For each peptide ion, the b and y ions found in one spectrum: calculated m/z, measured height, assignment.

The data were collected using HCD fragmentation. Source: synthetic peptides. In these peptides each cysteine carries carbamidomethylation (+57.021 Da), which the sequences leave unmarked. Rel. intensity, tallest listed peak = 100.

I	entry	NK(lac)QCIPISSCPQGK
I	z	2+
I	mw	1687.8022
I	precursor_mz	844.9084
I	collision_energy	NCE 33
Mass, I(rel) %, label
147.1128, 37, y(1)
204.1343, 41, y(2)
315.1663, 100, b(2)
332.1928, 56, y(3)
443.2249, 44, b(3)

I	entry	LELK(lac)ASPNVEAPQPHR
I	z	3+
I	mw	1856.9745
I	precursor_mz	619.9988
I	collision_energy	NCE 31
Mass, I(rel) %, label
175.1190, 26, y(1)
243.1339, 45, b(2)
317.6746, 19, y(5)++
353.1932, 9, y(6)++
357.7053, 1, b(6)++
409.2306, 37, y(3)
417.7145, 1, y(7)++
463.2531, 4, b(8)++
512.7873, 3, b(9)++
537.2892, 5, y(4)
556.3341, 7, b(4)
572.7965, 12, y(10)++
577.3086, 1, b(10)++
616.3126, 9, y(11)++
627.3712, 9, b(5)
634.3420, 100, y(5)
651.8311, 3, y(12)++
705.3791, 48, y(6)
714.4033, 13, b(6)
725.3828, 4, b(13)++
751.8892, 6, y(13)++
811.4560, 1, b(7)
834.4217, 45, y(7)
842.4387, 1, b(15)++
872.9525, 2, y(15)++
925.4989, 13, b(8)
933.4901, 12, y(8)
1024.5674, 3, b(9)
1047.5330, 1, y(9)
1144.5858, 7, y(10)
1153.6100, 1, b(10)
1231.6178, 3, y(11)
1302.6549, 9, y(12)

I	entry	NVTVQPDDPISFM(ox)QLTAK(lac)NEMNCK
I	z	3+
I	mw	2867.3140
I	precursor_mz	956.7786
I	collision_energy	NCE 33
Mass, I(rel) %, label
147.1128, 29, y(1)
214.1186, 100, b(2)
315.1663, 44, b(3)
414.2347, 15, b(4)
542.2933, 24, b(5)
1281.5962, 14, b(22)++

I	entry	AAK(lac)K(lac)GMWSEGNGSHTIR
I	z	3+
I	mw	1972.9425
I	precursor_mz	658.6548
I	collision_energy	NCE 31
Mass, I(rel) %, label
143.0815, 30, b(2)
175.1190, 27, y(1)
263.6584, 6, y(4)++
272.1605, 11, b(4)++
288.2030, 9, y(2)
300.6712, 1, b(5)++
307.1745, 2, y(5)++
335.6852, 2, y(6)++
343.1976, 100, b(3)
389.2507, 21, y(3)
392.7067, 2, y(7)++
421.2174, 15, y(8)++
485.7387, 13, y(9)++
526.3096, 21, y(4)
529.2547, 11, y(10)++
543.3137, 7, b(4)
600.3351, 8, b(5)
622.2944, 40, y(11)++
670.3631, 22, y(6)
687.8146, 6, y(12)++
716.3253, 47, y(13)++
731.3756, 6, b(6)
784.4060, 13, y(7)
793.3568, 2, b(14)++
816.3834, 35, y(14)++
841.4275, 49, y(8)
900.4227, 1, b(16)++
916.4414, 11, y(15)++
917.4550, 17, b(7)
970.4701, 32, y(9)
1057.5021, 63, y(10)
1133.5295, 1, b(9)
1243.5814, 15, y(11)
1304.5940, 1, b(11)
1374.6219, 2, y(12)
1431.6434, 6, y(13)
1631.7595, 1, y(14)

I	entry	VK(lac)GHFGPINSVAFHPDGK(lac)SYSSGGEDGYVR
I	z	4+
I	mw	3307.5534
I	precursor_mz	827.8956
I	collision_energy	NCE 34
Mass, I(rel) %, label
175.1190, 49, y(1)
274.1874, 10, y(2)
300.1918, 10, b(2)
398.2110, 8, b(7)++
437.2507, 13, y(3)
454.7531, 14, b(8)++
494.2722, 100, y(4)
511.7745, 13, b(9)++
555.2905, 10, b(10)++
609.2991, 52, y(5)
641.3406, 24, b(5)
698.3621, 34, b(6)
738.3417, 12, y(6)
795.3632, 37, y(7)
852.3846, 89, y(8)
908.4988, 14, b(8)
939.4166, 82, y(9)
1017.0156, 33, b(18)++
1022.5418, 9, b(9)
1026.4487, 72, y(10)
1060.5316, 21, b(19)++
1109.5739, 11, b(10)
1426.7478, 15, b(13)
1563.8066, 20, b(14)

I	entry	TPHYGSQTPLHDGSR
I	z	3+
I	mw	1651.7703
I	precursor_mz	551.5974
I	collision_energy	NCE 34
Mass, I(rel) %, label
175.1190, 7, y(1)
199.1077, 7, b(2)
262.1510, 1, y(2)
286.1328, 45, y(5)++
319.1725, 50, y(3)
336.1666, 10, b(3)
342.6748, 5, y(6)++
386.1747, 3, b(7)++
391.2012, 38, y(7)++
434.1994, 38, y(4)
436.6985, 1, b(8)++
441.7250, 8, y(8)++
499.2299, 3, b(4)
505.7543, 1, y(9)++
549.2703, 5, y(10)++
556.2514, 1, b(5)
571.2583, 64, y(5)
577.7811, 24, y(11)++
643.2834, 3, b(6)
659.3127, 29, y(12)++
684.3423, 24, y(6)
727.8422, 14, y(13)++
771.3420, 6, b(7)
781.3951, 100, y(7)
872.3897, 6, b(8)
882.4428, 17, y(8)
1010.5014, 4, y(9)
1082.5265, 2, b(10)
1097.5334, 3, y(10)
1154.5549, 10, y(11)
1317.6182, 4, y(12)

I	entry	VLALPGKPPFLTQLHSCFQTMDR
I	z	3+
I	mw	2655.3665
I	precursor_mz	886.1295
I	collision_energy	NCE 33
Mass, I(rel) %, label
175.1190, 24, y(1)
213.1598, 72, b(2)
284.1969, 100, b(3)
290.1459, 2, y(2)
397.2809, 3, b(4)
522.2341, 4, y(4)
591.2449, 4, y(9)++
647.7870, 2, y(10)++
650.2927, 3, y(5)
762.3401, 4, y(12)++
797.3610, 3, y(6)
818.8821, 2, y(13)++
892.4164, 2, y(14)++
940.9427, 13, y(15)++
957.3917, 8, y(7)
989.4691, 99, y(16)++
1044.4237, 22, y(8)
1053.5166, 5, y(17)++
1082.0273, 4, y(18)++
1130.5537, 39, y(19)++
1181.4827, 23, y(9)
1294.5667, 9, y(10)
1422.6252, 10, y(11)
1523.6730, 9, y(12)
1636.7571, 3, y(13)
1783.8254, 2, y(14)
1880.8782, 4, y(15)
1977.9309, 5, y(16)